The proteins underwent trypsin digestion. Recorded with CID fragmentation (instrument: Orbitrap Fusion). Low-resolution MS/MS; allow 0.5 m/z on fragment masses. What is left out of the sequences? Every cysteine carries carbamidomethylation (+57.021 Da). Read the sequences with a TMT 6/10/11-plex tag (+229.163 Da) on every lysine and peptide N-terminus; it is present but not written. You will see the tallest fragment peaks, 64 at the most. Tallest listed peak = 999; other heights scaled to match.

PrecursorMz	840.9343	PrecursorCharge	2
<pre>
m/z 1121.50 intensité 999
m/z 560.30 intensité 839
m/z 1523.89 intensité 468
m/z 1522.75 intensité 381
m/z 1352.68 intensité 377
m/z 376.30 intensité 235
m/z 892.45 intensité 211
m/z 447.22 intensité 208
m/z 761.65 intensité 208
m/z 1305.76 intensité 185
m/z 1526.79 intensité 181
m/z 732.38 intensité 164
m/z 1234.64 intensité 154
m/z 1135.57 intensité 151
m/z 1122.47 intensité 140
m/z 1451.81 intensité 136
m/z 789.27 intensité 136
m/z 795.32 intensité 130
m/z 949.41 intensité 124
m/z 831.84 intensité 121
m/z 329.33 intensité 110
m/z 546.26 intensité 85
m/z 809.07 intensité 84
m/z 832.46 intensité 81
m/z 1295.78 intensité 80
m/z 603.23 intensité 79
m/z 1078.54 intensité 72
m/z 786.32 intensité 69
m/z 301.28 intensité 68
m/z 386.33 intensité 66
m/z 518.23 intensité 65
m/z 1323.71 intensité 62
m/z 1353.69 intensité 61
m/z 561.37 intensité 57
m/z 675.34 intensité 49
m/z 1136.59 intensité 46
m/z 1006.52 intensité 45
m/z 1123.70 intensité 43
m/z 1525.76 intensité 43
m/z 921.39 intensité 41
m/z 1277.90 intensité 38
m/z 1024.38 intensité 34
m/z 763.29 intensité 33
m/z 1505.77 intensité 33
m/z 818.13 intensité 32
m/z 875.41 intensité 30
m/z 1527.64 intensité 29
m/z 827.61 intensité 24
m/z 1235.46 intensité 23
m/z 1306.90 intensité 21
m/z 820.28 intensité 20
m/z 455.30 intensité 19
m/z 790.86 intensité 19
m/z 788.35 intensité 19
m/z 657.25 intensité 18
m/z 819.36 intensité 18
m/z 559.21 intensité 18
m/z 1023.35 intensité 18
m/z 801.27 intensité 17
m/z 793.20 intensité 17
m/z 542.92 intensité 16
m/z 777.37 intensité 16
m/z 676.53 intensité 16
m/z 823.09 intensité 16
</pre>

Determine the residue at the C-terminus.
Lysine, written K.

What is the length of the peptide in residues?
It has 11 residues.

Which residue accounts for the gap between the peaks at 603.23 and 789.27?
Spacing 186.04 -> tryptophan (W), residue mass 186.08.

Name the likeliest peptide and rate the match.
VGCGWCGDIAK
Conf.: very strong, 99%
Alternative assignments: none

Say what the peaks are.
mz,ion
376.30,y1
447.22,y2
560.30,y3
675.34,y4
732.38,y5
892.45,y6
1078.54,y7
1135.57,y8
1295.78,y9
1352.68,y10
329.33,b1
386.33,b2
546.26,b3
603.23,b4
789.27,b5
949.41,b6
1006.52,b7
1121.50,b8
1234.64,b9
1305.76,b10
875.41,y6-NH3
301.28,a1
518.23,a3
921.39,a6
831.84,parent-H2O^2
561.37,y3 13C
676.53,y4 13C
1122.47,b8 13C
1136.59,y8 13C
1235.46,b9 13C
1306.90,b10 13C
1353.69,y10 13C

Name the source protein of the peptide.
C1 family cathepsin B20 (PAPYR_8095, A0ABQ8UIH0), residues 421 to 431.

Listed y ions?
y1, y2, y3, y4, y5, y6, y7, y8, y9 and y10.